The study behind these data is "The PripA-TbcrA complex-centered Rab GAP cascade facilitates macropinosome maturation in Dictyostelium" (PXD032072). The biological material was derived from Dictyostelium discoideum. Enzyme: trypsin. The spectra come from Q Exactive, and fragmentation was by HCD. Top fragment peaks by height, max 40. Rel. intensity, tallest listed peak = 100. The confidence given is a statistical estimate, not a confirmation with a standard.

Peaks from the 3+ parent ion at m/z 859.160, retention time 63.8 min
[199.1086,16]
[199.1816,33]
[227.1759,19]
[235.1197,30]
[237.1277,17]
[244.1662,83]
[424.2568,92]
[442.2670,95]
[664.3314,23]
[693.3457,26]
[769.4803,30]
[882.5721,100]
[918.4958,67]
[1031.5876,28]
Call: IIPHTGEVAITYNNGILTIIPTPK (prob. 90%)
From protein: Vacuolin-A (vacA, O15706)
Position in protein: 268-291
Organism: Dictyostelium discoideum
Measured neutral mass: 2574.458 Da
Stretches of unproven order: P3-A9, T11-I16, T18-I20, P21-T22, P23-K24
Fragment matches: 244.1662 [y2]; 442.2670 [y4]; 769.4803 [y7]; 882.5721 [y8]; 227.1759 [b2]; 918.4958 [b9]; 1031.5876 [b10]; 424.2568 [y4-H2O]; 199.1816 [a2]; 199.1086 [int. PT]; 235.1197 [int. PH]